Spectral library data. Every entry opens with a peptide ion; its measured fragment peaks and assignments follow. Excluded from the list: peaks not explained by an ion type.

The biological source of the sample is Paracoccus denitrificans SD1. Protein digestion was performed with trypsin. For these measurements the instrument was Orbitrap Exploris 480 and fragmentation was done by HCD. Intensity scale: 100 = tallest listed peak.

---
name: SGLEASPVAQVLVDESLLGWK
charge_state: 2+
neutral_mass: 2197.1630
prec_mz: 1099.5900
peaks:
- [169.1336, 11, "internal-PV-CO"]
- [171.1127, 4, "internal-GL"]
- [197.1280, 8, "internal-PV"]
- [240.1336, 5, "b3-H2O"]
- [243.1338, 8, "internal-LE"]
- [258.1444, 23, "b3"]
- [268.1654, 6, "internal-PVA"]
- [282.1457, 4, "internal-GLE-H2O"]
- [284.1598, 7, "internal-SPV"]
- [299.1712, 4, "internal-VAQ"]
- [300.1540, 8, "internal-GLE"]
- [314.1707, 6, "internal-LEA"]
- [333.1911, 8, "y2"]
- [355.1970, 8, "internal-ASPV"]
- [359.1918, 5, "a4"]
- [369.1764, 7, "b4-H2O"]
- [371.1889, 6, "internal-GLEA"]
- [387.1874, 18, "b4"]
- [390.2130, 21, "y3"]
- [396.2249, 15, "internal-PVAQ"]
- [430.2309, 8, "a5"]
- [440.2167, 8, "b5-H2O"]
- [458.2236, 18, "b5"]
- [495.2928, 11, "internal-PVAQV"]
- [503.2966, 11, "y4"]
- [527.2458, 18, "b6-H2O"]
- [545.2560, 21, "b6"]
- [608.3729, 10, "internal-PVAQVL"]
- [616.3802, 5, "y5"]
- [624.2963, 4, "b7-H2O"]
- [703.4159, 15, "y6"]
- [723.3702, 4, "b8-H2O"]
- [741.3777, 10, "b8"]
- [812.4100, 7, "b9"]
- [827.4630, 15, "y15²⁺"]
- [832.4547, 14, "y7"]
- [870.9785, 4, "y16²⁺"]
- [871.4808, 4, "y16²⁺+i"]
- [940.4730, 5, "b10"]
- [947.4821, 33, "y8"]
- [1028.5338, 5, "y9-H2O"]
- [1039.5446, 10, "b11"]
- [1046.5510, 34, "y9"]
- [1134.6101, 4, "b12-H2O"]
- [1152.6183, 5, "b12"]
- [1159.6368, 53, "y10"]
- [1258.7045, 30, "y11"]
- [1369.7429, 9, "y12-NH3"]
- [1386.7661, 27, "y12"]
- [1457.7994, 43, "y13"]
- [1556.8583, 10, "y14"]
- [1636.8961, 4, "y15-NH3"]
- [1653.9236, 100, "y15"]
- [1740.9611, 26, "y16"]
- [1811.9957, 9, "y17"]
ID confidence: firm

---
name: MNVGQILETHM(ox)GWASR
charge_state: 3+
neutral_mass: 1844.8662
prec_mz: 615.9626
peaks:
- [159.0916, 7, "immonium W"]
- [175.1186, 16, "y1"]
- [218.0956, 7, "a2"]
- [229.0645, 17, "b2-NH3"]
- [245.1254, 3, "y2-NH3"]
- [246.0904, 100, "b2"]
- [262.1523, 8, "y2"]
- [285.1556, 17, "internal-VGQ"]
- [299.1707, 16, "internal-GQI"]
- [333.1879, 9, "y3"]
- [345.1583, 10, "b3"]
- [385.1531, 8, "b4-NH3"]
- [399.1978, 3, "internal-NVGQ"]
- [412.2563, 3, "internal-GQIL"]
- [430.6942, 10, "y7²⁺"]
- [449.2209, 7, "y8-CH4SO²⁺"]
- [481.2197, 12, "y8²⁺"]
- [513.7441, 3, "y9-CH4SO²⁺"]
- [536.7344, 7, "y9-H2O²⁺"]
- [545.7424, 3, "y9²⁺"]
- [546.2414, 3, "y9²⁺+i"]
- [570.2828, 12, "y10-CH4SO²⁺"]
- [576.2852, 27, "y5"]
- [602.2819, 29, "y10²⁺"]
- [626.8247, 14, "y11-CH4SO²⁺"]
- [658.8221, 15, "y11²⁺"]
- [659.3250, 29, "y6-CH4SO"]
- [719.3661, 20, "y13-CH4SO²⁺"]
- [722.8509, 3, "y12²⁺"]
- [723.3271, 18, "y6"]
- [742.8530, 4, "y13-NH3²⁺"]
- [751.3638, 43, "y13²⁺"]
- [796.3811, 11, "y7-CH4SO"]
- [800.8953, 20, "y14²⁺"]
- [825.9212, 4, "y15-CH4SO²⁺"]
- [857.9148, 7, "y15²⁺"]
- [860.3820, 12, "y7"]
- [897.4337, 11, "y8-CH4SO"]
- [961.4229, 18, "y8"]
- [1026.4786, 12, "y9-CH4SO"]
- [1090.4700, 24, "y9"]
- [1139.5591, 13, "y10-CH4SO"]
- [1203.5649, 15, "y10"]
ID confidence: firm